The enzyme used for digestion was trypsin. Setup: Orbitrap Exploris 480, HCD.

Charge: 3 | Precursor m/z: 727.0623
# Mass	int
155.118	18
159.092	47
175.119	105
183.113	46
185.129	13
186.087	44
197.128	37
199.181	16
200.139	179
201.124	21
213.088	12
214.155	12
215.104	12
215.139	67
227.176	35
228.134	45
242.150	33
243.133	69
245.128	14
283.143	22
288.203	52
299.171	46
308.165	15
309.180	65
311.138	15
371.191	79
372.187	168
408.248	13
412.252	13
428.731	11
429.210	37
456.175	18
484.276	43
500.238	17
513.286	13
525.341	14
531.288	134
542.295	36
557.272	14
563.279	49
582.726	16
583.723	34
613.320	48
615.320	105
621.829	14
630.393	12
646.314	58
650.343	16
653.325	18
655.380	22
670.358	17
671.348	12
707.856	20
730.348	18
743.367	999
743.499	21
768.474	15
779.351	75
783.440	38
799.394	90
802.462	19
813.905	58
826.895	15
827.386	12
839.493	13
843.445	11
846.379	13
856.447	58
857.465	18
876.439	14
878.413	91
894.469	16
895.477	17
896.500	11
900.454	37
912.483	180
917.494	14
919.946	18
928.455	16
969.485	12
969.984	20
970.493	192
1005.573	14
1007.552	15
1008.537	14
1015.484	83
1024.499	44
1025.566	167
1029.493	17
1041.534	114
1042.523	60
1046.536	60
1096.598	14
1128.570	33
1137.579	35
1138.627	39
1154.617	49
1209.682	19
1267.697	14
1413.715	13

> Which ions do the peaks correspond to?
imm(W) (159.092), y1 (175.119), int(LA) (185.129), int(AN) (186.087), int(LL-CO) (199.181), int(NI-CO) (200.139), int(PD) (213.088), int(QL-CO) (214.155), a2 (215.139), int(LL) (227.176), int(NI) (228.134), int(QL) (242.150), b2 (243.133), y2 (288.203), int(LAN) (299.171), b3 (371.191), y6(2+) (372.187), int(LLAN) (412.252), y7(2+) (428.731), int(LEW) (429.210), int(PDNE) (456.175), b4 (484.276), y4 (531.288), int(LEWL) (542.295), int(QLEW) (557.272), b5 (613.320), y5 (646.314), y6 (743.367), b6 (799.394), y7 (856.447), b7-H2O (894.469), b7-H2O isotope (895.477), b7 (912.483), y8 (970.493), b8-H2O (1007.552), b8-NH3 (1008.537), y9-NH3 (1024.499), b8 (1025.566), y9 (1041.534), y10-NH3 (1137.579), y10 (1154.617), b10 (1209.682), y11 (1267.697)

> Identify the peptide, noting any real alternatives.
LEQLEWLLLANIPDNEIR
ID confidence: near certain

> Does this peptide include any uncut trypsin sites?
Count: 0.

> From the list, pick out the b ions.
b2, b3, b4, b5, b6, b7, b8 and b10.

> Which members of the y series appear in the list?
y1, y2, y4, y5, y6, y7, y8, y9, y10 and y11.

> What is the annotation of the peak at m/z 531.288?
Peak m/z 531.288 -> y4: the last 4 residues (NEIR), charge 1+.